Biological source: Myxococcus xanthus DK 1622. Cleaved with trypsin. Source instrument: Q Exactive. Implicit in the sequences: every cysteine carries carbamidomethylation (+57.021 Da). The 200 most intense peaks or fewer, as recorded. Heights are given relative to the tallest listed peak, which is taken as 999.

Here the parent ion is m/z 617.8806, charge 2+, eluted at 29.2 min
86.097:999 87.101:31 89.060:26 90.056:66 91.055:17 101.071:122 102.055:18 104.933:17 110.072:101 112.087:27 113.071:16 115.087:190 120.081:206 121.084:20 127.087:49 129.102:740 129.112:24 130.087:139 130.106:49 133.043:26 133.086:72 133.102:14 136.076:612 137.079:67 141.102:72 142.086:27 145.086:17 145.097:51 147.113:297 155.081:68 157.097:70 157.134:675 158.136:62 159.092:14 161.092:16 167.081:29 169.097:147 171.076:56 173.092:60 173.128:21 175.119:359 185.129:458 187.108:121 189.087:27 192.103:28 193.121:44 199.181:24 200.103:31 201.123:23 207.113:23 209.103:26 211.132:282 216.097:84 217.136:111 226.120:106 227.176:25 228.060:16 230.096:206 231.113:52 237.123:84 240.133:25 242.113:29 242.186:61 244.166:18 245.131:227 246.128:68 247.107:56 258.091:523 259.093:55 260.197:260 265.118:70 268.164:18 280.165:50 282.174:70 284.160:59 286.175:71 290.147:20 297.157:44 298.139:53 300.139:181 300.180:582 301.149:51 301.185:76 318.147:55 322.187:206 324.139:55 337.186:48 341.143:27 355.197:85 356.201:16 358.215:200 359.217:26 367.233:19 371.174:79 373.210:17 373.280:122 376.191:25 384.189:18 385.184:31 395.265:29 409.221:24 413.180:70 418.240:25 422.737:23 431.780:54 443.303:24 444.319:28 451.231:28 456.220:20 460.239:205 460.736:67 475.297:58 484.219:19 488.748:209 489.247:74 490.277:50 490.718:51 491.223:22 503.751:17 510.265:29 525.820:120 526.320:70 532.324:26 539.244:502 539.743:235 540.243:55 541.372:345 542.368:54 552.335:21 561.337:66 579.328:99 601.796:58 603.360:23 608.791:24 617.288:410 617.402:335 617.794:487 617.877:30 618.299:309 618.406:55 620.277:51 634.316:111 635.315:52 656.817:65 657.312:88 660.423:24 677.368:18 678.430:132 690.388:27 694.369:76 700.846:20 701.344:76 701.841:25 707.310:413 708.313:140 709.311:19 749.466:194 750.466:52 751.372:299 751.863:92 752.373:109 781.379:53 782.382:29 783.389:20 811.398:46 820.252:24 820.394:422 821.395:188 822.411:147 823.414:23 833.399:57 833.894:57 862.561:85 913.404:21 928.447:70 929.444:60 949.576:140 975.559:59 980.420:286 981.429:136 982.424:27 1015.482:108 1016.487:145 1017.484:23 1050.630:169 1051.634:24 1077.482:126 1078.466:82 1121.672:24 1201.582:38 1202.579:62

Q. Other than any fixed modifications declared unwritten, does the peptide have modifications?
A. Nope.

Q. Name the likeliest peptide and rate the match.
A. LATSLAHPAILK 0.99

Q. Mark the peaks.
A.
147.113  y1
260.197  y2
373.280  y3
444.319  y4
541.372  y5
678.430  y6
749.466  y7
431.780  y8++
949.576  y9
475.297  y9++
1050.630  y10
525.820  y10++
1121.672  y11
561.337  y11++
185.129  b2
286.175  b3
373.210  b4
975.559  b10
129.102  y1-H2O
130.087  y1-NH3
242.186  y2-H2O
552.335  y11-H2O++
268.164  b3-H2O
355.197  b4-H2O
422.737  b9-H2O++
157.134  a2
617.877  parent++
322.187  int. LAH
395.265  int. PAIL
409.221  int. SLAH
86.097  imm. L/I
110.072  imm. H
87.101  imm. L/I isotope
130.106  y1-H2O isotope
158.136  a2 isotope
356.201  b4-H2O isotope
526.320  y10++ isotope
750.466  y7 isotope
1051.634  y10 isotope